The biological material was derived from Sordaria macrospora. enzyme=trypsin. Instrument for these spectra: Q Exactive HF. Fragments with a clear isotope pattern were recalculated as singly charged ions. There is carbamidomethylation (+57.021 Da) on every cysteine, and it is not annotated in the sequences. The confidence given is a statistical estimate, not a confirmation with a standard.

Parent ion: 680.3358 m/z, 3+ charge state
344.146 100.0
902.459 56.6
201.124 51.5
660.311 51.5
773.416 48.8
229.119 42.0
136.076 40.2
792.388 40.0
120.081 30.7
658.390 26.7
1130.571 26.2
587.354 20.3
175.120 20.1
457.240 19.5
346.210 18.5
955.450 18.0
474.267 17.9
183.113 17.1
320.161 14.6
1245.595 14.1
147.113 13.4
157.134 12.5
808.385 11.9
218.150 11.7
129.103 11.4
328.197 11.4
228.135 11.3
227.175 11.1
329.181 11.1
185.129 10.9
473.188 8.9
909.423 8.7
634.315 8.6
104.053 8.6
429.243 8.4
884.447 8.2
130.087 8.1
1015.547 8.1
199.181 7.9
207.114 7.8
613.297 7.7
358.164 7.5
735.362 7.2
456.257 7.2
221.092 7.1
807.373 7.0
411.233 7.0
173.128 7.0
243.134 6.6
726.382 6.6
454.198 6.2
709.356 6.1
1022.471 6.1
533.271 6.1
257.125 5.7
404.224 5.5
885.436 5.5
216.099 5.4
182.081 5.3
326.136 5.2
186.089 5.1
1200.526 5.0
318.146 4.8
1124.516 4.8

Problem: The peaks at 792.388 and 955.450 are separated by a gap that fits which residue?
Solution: That is a gap of 163.062, so it matches tyrosine (Y) (residue mass 163.063).

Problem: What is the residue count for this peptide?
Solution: 18 residues long.

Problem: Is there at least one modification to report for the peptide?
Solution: No modification to report.

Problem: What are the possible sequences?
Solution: LAENANIINMYGTTETQR
Posterior probability: 99%

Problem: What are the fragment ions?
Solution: 136.08 Y immonium | 792.39 y7 | 175.12 y1 | 955.45 y8 | 157.13 a2 | 185.13 b2 | 634.32 y5 | 104.05 M immonium | 613.30 b6 | 735.36 y6 | 726.38 b7 | 709.36 b7-NH3 | 533.27 y4 | 404.22 y3 | 1200.53 y10